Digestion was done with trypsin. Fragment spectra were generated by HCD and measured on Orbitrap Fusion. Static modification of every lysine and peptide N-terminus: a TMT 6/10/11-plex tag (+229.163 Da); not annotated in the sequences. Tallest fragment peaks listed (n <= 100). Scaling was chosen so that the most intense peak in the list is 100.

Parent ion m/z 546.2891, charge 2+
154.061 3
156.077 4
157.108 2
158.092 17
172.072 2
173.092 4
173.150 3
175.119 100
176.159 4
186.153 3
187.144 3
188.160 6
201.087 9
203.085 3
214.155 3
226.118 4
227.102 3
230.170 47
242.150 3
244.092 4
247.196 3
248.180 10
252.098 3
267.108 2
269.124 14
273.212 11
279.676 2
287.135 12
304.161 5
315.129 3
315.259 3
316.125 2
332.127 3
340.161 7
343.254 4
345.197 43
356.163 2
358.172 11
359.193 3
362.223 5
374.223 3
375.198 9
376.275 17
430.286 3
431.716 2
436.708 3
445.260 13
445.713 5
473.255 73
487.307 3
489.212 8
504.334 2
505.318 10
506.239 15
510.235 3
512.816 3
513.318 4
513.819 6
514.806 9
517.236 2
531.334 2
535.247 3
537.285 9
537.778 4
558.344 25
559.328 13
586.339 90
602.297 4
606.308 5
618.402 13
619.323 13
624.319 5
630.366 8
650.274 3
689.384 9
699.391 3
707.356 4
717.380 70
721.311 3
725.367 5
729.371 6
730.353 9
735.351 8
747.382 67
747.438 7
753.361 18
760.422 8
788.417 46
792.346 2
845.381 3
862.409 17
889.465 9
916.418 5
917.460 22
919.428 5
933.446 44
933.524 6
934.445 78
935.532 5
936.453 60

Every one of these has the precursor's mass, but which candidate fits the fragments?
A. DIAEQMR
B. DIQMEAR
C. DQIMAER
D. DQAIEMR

DQIMAER, listed as C. The counts of b and y ions that match are 4 for A, 8 for B, 12 for C and 6 for D.

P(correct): 99%
What each peak is: {"y1-H2O": 157.108, "y1-NH3": 158.092, "internal-AE-CO": 173.092, "y1": 175.119, "internal-AE": 201.087, "internal-MA": 203.085, "internal-QI-CO": 214.155, "intact tag": 230.170, "internal-QI": 242.150, "y2-NH3": 287.135, "y2": 304.161, "internal-MAE": 332.127, "b1": 345.197, "y3-NH3": 358.172, "y3": 375.198, "a2": 445.260, "b2": 473.255, "y4-NH3": 489.212, "y4": 506.239, "p-H2O++": 537.285, "p-NH3++": 537.778, "a3": 558.344, "b3": 586.339, "y5-NH3": 602.297, "y5": 619.323, "a4": 689.384, "b4": 717.380, "y6-H2O": 729.371, "y6-NH3": 730.353, "y6": 747.382, "a5": 760.422, "b5": 788.417, "a6": 889.465, "b6": 917.460}